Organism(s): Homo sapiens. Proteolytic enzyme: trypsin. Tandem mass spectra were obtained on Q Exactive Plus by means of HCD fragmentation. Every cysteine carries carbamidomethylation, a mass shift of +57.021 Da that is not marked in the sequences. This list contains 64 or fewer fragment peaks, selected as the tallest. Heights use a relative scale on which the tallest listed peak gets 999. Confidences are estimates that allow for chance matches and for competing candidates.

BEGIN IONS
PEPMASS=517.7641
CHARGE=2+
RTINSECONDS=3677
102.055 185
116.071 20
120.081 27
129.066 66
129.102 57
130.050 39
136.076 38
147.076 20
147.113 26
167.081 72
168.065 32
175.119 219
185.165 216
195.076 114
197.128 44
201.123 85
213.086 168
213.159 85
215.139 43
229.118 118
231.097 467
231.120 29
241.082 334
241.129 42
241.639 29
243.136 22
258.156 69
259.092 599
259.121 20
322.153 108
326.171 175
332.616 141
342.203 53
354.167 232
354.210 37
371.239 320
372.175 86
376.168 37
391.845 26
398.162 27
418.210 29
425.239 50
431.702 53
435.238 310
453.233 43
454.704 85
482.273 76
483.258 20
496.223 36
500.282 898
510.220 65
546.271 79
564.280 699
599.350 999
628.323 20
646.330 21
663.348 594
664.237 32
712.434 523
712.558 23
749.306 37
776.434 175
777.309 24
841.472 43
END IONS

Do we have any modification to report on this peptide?
Yes, the following: oxidation on M7.

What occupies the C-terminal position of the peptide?
Arginine, i.e. R.

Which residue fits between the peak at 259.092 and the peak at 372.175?
Delta = 113.083; match: leucine or isoleucine (L/I) (residue mass 113.084).

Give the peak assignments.
102.055 a(1); 175.119 y(1); 185.165 internal IV-CO; 201.123 internal VE-CO; 213.159 internal IV; 215.139 internal EI-CO; 229.118 internal VE; 231.097 a(2); 241.082 b(2)-H2O; 243.136 internal EI; 258.156 y(2)-CH4SO; 259.092 b(2); 322.153 y(2); 342.203 internal EIV; 354.167 b(3)-H2O; 371.239 y(3)-CH4SO; 372.175 b(3); 418.210 y(3)-NH3; 435.238 y(3); 500.282 y(4)-CH4SO; 546.271 y(4)-H2O; 564.280 y(4); 599.350 y(5)-CH4SO; 663.348 y(5); 712.434 y(6)-CH4SO; 776.434 y(6); 841.472 y(7)-CH4SO

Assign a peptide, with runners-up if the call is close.
EEIVELM(ox)R 99%

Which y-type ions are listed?
y1, y2, y3, y4, y5 and y6.

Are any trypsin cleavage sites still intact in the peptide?
None present.

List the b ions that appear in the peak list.
b2 and b3.

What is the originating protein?
Caspase-3 (CASP3, P42574), residues 94 to 101.